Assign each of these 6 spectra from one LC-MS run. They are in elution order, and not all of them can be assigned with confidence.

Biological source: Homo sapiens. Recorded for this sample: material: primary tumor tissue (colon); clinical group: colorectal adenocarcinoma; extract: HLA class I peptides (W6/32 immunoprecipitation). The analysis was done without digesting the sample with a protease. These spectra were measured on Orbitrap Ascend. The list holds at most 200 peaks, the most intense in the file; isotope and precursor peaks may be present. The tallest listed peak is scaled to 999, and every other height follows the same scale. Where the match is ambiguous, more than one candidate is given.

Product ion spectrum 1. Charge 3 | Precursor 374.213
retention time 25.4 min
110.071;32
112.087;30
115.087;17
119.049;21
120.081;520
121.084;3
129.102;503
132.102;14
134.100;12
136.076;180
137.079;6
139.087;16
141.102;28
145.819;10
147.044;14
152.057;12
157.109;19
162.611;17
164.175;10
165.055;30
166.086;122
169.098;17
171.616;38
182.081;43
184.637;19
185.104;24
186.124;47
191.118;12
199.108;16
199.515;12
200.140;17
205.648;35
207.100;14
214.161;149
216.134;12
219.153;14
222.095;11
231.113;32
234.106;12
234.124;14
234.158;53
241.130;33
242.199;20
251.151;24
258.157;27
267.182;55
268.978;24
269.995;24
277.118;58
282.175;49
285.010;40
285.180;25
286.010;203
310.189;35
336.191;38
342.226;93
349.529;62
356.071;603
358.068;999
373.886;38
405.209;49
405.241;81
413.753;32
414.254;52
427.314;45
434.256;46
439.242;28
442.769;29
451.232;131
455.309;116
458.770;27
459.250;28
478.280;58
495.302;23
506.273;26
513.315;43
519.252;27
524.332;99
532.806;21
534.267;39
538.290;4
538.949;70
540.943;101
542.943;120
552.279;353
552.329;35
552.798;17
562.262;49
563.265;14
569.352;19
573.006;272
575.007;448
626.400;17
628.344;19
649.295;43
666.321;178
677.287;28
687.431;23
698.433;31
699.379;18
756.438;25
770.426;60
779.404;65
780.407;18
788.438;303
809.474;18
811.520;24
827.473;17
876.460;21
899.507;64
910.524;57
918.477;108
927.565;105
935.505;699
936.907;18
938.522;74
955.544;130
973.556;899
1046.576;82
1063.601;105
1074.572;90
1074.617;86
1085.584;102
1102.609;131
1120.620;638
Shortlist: {"GKRLNTREF": "secure"}
Theoretical neutral mass: 1119.6149 Da | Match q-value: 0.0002 | Observed mass: 1119.617 Da
Assignments:
112.09,imm R-NH3
120.08,imm F
121.08,imm F iso1
162.61,b3-H2O++
166.09,y1
169.10,b2-NH3
171.62,b3++
186.12,b2
219.15,b4-H2O++
277.12,y2-H2O
285.18,b5++
342.23,b3
405.24,b7-NH3++
413.75,b7++
427.31,a4
451.23,y3
455.31,b4
459.25,y7-H2O++
478.28,b8++
534.27,y4-H2O
552.28,y4
552.33,b5-NH3
569.35,b5
649.30,y5-NH3
666.32,y5
779.40,y6
780.41,y6 iso1
809.47,b7-NH3
918.48,y7-NH3
935.51,y7
938.52,b8-NH3
955.54,b8
1046.58,y8-NH3
1063.60,y8
1120.62,parent

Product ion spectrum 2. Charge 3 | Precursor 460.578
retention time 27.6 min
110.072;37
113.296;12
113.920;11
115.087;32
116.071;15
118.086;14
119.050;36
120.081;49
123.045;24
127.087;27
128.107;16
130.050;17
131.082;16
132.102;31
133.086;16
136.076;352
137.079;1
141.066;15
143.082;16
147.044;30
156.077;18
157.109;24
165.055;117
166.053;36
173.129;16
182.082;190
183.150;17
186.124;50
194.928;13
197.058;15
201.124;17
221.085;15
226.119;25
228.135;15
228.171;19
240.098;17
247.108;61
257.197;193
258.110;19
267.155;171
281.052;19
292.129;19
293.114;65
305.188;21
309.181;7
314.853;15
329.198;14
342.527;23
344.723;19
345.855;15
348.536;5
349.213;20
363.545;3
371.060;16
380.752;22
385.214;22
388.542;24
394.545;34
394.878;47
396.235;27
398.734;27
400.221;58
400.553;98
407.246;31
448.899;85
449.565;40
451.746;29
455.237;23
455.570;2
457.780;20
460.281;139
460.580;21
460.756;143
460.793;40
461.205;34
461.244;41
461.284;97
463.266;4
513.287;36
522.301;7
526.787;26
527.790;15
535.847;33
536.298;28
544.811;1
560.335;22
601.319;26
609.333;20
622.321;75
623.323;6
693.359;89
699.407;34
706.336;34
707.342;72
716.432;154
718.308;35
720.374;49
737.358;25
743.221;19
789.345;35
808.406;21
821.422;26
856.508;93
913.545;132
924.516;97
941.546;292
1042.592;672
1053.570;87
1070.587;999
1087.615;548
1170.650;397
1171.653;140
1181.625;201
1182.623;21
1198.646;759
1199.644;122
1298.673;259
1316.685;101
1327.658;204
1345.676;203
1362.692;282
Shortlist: {"RKFQRPQEQY": "secure"}
Theoretical neutral mass: 1378.7106 Da | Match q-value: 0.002 | Observed mass: 1378.712 Da
Assignments:
120.08,imm F
136.08,imm Y
137.08,imm Y iso1
182.08,y1
292.13,y2-H2O
293.11,y2-NH3
398.73,b6-NH3++
407.25,b6++
460.58,parent+++
526.79,b8-H2O++
560.34,b4
699.41,b5-NH3
716.43,b5
913.55,a7
924.52,b7-NH3
941.55,b7
1042.59,a8
1053.57,b8-NH3
1070.59,b8
1170.65,a9
1171.65,a9 iso1
1181.63,b9-NH3
1182.62,b9-NH3 iso1
1198.65,b9
1199.64,b9 iso1

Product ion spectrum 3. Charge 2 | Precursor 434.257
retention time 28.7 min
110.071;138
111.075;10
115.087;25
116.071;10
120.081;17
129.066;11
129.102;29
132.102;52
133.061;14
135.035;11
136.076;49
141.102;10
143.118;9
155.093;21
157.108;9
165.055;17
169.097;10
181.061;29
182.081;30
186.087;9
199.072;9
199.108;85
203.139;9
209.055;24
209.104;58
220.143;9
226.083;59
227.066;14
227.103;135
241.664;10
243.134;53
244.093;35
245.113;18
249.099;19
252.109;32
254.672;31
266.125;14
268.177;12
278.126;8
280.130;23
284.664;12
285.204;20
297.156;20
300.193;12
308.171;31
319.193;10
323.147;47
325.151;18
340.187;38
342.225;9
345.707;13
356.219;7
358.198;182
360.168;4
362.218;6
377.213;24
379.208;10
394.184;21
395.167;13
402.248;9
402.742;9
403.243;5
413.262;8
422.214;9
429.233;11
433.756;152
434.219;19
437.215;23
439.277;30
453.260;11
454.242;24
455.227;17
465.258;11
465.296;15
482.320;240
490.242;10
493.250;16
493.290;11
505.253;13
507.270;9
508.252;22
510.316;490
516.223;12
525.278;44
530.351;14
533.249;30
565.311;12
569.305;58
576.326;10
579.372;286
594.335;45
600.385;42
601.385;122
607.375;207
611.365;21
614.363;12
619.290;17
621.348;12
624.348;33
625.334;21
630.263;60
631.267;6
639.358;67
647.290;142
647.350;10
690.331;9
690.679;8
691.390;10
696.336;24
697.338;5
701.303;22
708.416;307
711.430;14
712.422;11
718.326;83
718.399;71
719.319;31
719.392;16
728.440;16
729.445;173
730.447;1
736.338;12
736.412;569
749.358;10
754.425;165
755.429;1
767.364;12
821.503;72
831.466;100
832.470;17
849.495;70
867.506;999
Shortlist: {"RKGPAPEL": "secure"}
Theoretical neutral mass: 866.4974 Da | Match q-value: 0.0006 | Observed mass: 866.499 Da
Assignments:
132.10,y1
220.14,b4++
243.13,y2-H2O
268.18,b2-NH3
285.20,b2
340.19,y3-H2O
342.23,b3
358.20,y3
429.23,y4
439.28,b4
482.32,a5
493.29,b5-NH3
510.32,b5
579.37,a6
607.38,b6
708.42,a7
718.40,b7-H2O
736.41,b7
867.51,parent

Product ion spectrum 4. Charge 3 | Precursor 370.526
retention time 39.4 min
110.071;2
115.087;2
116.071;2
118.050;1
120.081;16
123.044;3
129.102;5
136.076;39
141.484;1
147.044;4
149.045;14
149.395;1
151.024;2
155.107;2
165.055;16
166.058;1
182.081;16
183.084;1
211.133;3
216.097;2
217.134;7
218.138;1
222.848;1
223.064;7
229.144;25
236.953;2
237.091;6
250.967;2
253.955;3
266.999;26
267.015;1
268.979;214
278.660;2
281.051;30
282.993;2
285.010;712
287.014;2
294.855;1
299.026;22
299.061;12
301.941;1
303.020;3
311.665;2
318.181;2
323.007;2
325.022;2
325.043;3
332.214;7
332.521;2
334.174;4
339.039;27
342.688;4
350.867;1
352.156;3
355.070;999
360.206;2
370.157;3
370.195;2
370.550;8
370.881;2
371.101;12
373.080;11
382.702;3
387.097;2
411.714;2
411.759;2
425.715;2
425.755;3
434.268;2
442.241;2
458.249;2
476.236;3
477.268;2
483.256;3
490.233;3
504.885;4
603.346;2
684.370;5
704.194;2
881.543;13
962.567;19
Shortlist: {"KKDPSQPFY": "uncertain"}
Observed mass: 1108.556 Da
Assignments:
120.08,imm F
129.10,b2++
136.08,imm Y
182.08,y1
183.08,y1 iso1
278.66,b5++
334.17,b6-NH3++
342.69,b6++
382.70,b7-NH3++
684.37,b6

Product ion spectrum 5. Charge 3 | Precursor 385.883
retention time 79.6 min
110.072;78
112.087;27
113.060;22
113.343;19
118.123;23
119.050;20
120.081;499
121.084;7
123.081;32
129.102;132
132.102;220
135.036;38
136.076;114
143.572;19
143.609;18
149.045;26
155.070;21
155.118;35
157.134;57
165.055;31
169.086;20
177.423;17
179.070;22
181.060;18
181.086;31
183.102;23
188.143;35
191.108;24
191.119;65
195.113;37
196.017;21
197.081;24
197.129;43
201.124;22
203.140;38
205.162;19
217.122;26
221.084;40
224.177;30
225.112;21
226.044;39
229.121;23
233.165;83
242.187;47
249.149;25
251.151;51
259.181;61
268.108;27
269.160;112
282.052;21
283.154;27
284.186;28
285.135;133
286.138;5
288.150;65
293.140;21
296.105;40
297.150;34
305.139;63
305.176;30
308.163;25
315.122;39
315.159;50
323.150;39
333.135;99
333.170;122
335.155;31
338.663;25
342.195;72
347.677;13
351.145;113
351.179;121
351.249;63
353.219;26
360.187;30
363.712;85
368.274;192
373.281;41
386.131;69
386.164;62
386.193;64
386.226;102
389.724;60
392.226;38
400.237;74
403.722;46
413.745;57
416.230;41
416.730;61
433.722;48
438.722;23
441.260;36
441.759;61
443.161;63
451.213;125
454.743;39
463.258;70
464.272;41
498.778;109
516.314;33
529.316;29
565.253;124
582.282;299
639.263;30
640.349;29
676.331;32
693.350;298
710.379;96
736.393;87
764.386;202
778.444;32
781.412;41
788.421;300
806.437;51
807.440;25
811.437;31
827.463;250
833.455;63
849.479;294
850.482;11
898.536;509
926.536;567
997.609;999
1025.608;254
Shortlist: {"RMYNKIFAI": "secure"}
Theoretical neutral mass: 1154.6270 Da | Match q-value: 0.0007 | Observed mass: 1154.627 Da
Assignments:
112.09,imm R-NH3
120.08,imm F
121.08,imm F iso1
132.10,y1
136.08,imm Y
203.14,y2
288.15,b2
338.66,b5-NH3++
353.22,y6++
403.72,b6++
451.21,b3
565.25,b4
676.33,b5-NH3
693.35,b5
778.44,a6
788.42,b6-H2O
806.44,b6
807.44,b6 iso1

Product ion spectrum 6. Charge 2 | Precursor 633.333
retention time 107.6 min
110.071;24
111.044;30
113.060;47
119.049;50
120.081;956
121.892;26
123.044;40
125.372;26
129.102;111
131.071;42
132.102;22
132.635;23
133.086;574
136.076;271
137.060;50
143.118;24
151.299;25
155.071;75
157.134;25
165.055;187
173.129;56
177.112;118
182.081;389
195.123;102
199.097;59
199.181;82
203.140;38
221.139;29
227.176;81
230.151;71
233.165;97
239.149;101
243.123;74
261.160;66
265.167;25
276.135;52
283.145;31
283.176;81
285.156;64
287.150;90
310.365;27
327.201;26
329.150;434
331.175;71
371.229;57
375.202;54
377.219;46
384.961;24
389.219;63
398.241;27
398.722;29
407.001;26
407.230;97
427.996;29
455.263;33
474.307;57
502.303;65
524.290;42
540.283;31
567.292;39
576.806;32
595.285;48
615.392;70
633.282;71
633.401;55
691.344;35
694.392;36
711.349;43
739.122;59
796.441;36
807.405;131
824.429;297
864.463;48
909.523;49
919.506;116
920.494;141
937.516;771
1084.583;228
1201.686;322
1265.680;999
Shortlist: {"TKFYNGLLFY": "secure"}
Theoretical neutral mass: 1264.6492 Da | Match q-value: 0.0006 | Observed mass: 1264.651 Da
Assignments:
120.08,imm F
136.08,imm Y
182.08,y1
199.18,internal LL-CO
227.18,internal LL
230.15,b2
233.17,internal LF-CO
261.16,internal LF
285.16,internal NGL
329.15,y2
377.22,b3
398.24,internal NGLL
540.28,b4
711.35,b6
796.44,a7
807.41,b7-NH3
824.43,b7
909.52,a8
919.51,b8-H2O
920.49,b8-NH3
937.52,b8
1084.58,b9